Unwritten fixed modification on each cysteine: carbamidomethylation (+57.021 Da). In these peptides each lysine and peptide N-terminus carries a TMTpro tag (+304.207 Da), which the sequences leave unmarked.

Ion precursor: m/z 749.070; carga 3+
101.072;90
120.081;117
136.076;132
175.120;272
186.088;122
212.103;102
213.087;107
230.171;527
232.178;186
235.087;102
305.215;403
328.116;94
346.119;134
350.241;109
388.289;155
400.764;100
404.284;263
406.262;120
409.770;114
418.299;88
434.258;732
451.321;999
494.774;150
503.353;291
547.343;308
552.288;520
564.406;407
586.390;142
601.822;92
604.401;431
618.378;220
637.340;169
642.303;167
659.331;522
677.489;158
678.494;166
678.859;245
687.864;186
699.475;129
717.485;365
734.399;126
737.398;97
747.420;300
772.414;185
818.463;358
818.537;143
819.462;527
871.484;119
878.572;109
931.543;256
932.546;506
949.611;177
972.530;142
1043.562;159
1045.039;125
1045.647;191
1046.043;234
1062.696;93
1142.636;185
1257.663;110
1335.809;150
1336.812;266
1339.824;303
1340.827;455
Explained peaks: y1 at 175.120, y5 at 659.331, y6 at 772.414, y7 at 871.484, y8 at 972.530, y9 at 1043.562, y10 at 1142.636, y11 at 1257.663, b6++ at 494.774, b7++ at 552.288, b8++ at 601.822, b9++ at 637.340, b10++ at 687.864, b11++ at 737.398, y5-NH3 at 642.303, b10-H2O++ at 678.859, internal PDD at 328.116, intact tag at 305.215
Possible identities: {"DRVTPDDVATVIPNCLR": "secure"}
Modified residues: only the fixed ones
Calculated monoisotopic mass: 2244.1857 Da
Cleavages seen: 8 of 16
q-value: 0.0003
Residues the ladder does not order: D1-D6, P13-L16

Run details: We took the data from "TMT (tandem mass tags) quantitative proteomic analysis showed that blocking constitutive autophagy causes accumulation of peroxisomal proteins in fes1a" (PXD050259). Taxonomy: Arabidopsis thaliana. Sample conditions: material: seedlings; medium: MS solid medium. Cleaved with trypsin. Spectra were acquired by HCD fragmentation; the instrument was Q Exactive HF.